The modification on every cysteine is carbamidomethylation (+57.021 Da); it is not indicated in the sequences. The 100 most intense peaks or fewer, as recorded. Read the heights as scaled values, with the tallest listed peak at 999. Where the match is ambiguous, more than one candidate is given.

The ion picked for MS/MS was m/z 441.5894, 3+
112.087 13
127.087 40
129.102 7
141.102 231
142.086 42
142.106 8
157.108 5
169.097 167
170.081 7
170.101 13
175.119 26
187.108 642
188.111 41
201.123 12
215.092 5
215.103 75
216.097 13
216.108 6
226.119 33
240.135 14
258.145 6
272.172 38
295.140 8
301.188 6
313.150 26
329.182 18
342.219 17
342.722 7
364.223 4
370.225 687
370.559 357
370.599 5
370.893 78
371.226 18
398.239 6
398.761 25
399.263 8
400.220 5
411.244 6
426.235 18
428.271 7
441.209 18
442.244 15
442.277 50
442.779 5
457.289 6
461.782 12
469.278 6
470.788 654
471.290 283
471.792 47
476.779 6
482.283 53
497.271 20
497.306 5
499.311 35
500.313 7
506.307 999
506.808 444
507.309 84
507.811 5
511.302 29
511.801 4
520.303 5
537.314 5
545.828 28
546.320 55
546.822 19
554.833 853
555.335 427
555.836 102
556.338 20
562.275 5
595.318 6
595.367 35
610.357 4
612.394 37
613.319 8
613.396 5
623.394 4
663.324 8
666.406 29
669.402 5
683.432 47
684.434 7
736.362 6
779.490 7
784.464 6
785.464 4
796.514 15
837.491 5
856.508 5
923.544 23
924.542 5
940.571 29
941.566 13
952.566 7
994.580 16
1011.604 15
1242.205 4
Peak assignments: [(112.087, "imm(R-NH3)"), (141.102, "internal-PA-CO"), (142.106, "internal-PA-CO M+1"), (157.108, "y1-H2O+"), (169.097, "internal-PA"), (170.101, "internal-PA M+1"), (175.119, "y1+"), (187.108, "a2+"), (188.111, "a2+ M+1"), (201.123, "internal-SL"), (215.103, "b2+"), (216.097, "internal-AGS"), (216.108, "b2+ M+1"), (226.119, "internal-PAG"), (240.135, "internal-GSL-H2O"), (258.145, "internal-GSL"), (272.172, "y2+"), (313.150, "internal-PAGS"), (329.182, "internal-AGSL"), (342.219, "y6++"), (342.722, "y6++ M+1"), (370.225, "y11+++"), (370.559, "y11+++ M+1"), (370.893, "y11+++ M+2"), (371.226, "y11+++ M+3"), (398.761, "y7++"), (399.263, "y7++ M+1"), (411.244, "y3-NH3+"), (426.235, "internal-PAGSL"), (428.271, "y3+"), (461.782, "y9-H2O++"), (470.788, "y9++"), (471.290, "y9++ M+1"), (471.792, "y9++ M+2"), (482.283, "y4-NH3+"), (497.271, "internal-PAGSLA"), (497.306, "y10-H2O++"), (499.311, "y4+"), (500.313, "y4+ M+1"), (506.307, "y10++"), (506.808, "y10++ M+1"), (507.309, "y10++ M+2"), (507.811, "y10++ M+3"), (545.828, "y11-H2O++"), (546.320, "y11-NH3++"), (546.822, "y11-NH3++ M+1"), (554.833, "y11++"), (555.335, "y11++ M+1"), (555.836, "y11++ M+2"), (556.338, "y11++ M+3"), (595.367, "y5-NH3+"), (612.394, "y5+"), (613.396, "y5+ M+1"), (666.406, "y6-NH3+"), (683.432, "y6+"), (684.434, "y6+ M+1"), (779.490, "y7-NH3+"), (796.514, "y7+"), (923.544, "y9-NH3+"), (924.542, "y9-NH3+ M+1"), (940.571, "y9+"), (941.566, "y9+ M+1"), (994.580, "y10-NH3+"), (1011.604, "y10+")]
Top candidate: DVPAGSLAIARPR
Match confidence: confident
Calculated monoisotopic mass: 1321.7466 Da
Bond coverage: 10 of 12
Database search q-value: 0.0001
Protein: Bifunctional protein GlmU (glmU, Q55504)
Location: 426-438
Taxon: Synechocystis sp.
Precursor neutral mass: 1321.746 Da
Order taken from the database: D1-V2, G5-S6

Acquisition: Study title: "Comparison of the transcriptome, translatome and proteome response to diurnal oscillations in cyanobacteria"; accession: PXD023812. The origin of the sample is Synechocystis sp. PCC 6803 substr. GT-I. Experimental condition: strain: PCC 6803 substrain GT-I; material: cells; medium: BG-11; setting: turbidostat photobioreactor, artificial day-night light regime, 7% CO2. Digestion was done with trypsin. Instrument = Q Exactive HF; fragmentation = HCD.